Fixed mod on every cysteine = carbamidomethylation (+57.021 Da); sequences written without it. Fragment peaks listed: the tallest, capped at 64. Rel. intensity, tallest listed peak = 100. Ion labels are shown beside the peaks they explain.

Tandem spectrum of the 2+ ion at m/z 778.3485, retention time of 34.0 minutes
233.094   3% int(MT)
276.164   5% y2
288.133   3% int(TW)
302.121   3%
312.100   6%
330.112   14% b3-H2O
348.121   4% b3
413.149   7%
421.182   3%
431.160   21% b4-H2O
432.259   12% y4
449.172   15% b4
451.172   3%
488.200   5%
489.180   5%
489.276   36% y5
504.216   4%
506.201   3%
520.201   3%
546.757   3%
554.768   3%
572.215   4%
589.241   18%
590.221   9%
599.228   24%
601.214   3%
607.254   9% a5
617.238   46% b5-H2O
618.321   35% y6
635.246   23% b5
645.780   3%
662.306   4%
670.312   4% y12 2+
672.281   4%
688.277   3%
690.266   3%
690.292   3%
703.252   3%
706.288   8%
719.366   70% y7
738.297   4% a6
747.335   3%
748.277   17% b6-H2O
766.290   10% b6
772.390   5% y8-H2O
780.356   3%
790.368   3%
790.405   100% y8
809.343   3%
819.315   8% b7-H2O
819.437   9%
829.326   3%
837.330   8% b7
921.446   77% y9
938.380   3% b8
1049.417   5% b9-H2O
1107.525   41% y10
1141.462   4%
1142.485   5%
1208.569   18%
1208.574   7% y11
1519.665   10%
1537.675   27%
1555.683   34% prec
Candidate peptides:
1. ESMTWMATEGGVTR | 99%
Mods: none; Share of listed intensity explained: 73%; Protein match: Malonyl CoA-acyl carrier protein transacylase (CCNA_01746, A0A0H3C853); Stretches of unproven order: E1-S2, G11-V12, T13-R14

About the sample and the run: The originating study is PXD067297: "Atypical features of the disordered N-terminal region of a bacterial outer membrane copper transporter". Sample source (organism): Caulobacter vibrioides NA1000. Sample conditions: strain: NA1000; medium: PYE. The peptides come from proteins digested with trypsin. What were the spectra measured on? timsTOF Pro.